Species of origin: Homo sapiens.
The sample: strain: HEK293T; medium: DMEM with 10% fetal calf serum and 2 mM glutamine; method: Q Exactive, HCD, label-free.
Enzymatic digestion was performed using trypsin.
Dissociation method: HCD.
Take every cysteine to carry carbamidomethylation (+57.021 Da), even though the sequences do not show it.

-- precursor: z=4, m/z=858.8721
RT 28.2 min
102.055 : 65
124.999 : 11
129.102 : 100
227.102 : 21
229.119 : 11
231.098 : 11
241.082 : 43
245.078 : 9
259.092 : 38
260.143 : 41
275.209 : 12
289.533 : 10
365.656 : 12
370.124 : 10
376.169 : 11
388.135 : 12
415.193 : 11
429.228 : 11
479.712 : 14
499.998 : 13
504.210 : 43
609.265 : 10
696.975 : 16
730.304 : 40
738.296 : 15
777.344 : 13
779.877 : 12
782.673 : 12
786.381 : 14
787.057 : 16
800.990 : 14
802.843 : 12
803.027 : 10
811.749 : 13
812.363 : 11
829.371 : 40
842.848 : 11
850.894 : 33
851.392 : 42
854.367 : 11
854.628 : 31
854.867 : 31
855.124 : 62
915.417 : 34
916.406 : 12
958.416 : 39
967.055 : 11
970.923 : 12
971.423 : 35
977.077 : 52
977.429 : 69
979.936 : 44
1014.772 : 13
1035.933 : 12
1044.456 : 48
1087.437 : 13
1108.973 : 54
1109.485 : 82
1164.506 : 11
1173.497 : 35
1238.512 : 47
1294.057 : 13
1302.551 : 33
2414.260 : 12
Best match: MKDEPEVEEEEEEEEEEEKEKEEHEKK
Match confidence: 99%
Precursor error: +0.7 ppm
Share of listed intensity explained: 67%
Protein: Kanadaptin (SLC4A1AP, Q9BWU0)
Organism: Homo sapiens
Measured neutral mass: 3431.459 Da
Order not shown by the fragments: M1-K2, D3-E4, P5-E6, E16-E25
Assigned peaks: 275.21 is y2 +KK; 786.38 is y12(2+); 850.89 is y13(2+) +E; 915.42 is y14(2+) +E; 979.94 is y15(2+) +E; 1044.46 is y16(2+) +E; 1108.97 is y17(2+) +E; 1173.50 is y18(2+) +E; 782.67 is y18(3+); 1302.55 is y20(2+) +EE; 977.08 is y23(3+) +PEV; 260.14 is b2 +MK; 504.21 is b4 +DE; 730.30 is b6 +PE; 365.66 is b6(2+); 829.37 is b7 +V; 415.19 is b7(2+); 958.42 is b8 +E; 479.71 is b8(2+); 129.10 is y1-H2O; 970.92 is y15-H2O(2+); 971.42 is y15-NH3(2+); 1035.93 is y16-NH3(2+); 1164.51 is y18-H2O(2+); 1294.06 is y20-NH3(2+); 812.36 is b7-NH3; 854.37 is prec-H2O(4+); 854.63 is prec-NH3(4+); 227.10 is int(EP); 229.12 is int(EV); 231.10 is int(EE-CO); 241.08 is int(EE-H2O); 245.08 is int(DE); 259.09 is int(EE); 370.12 is int(EEE-H2O); 388.14 is int(EEE); 102.06 is immonium E; 851.39 is y13(2+) isotope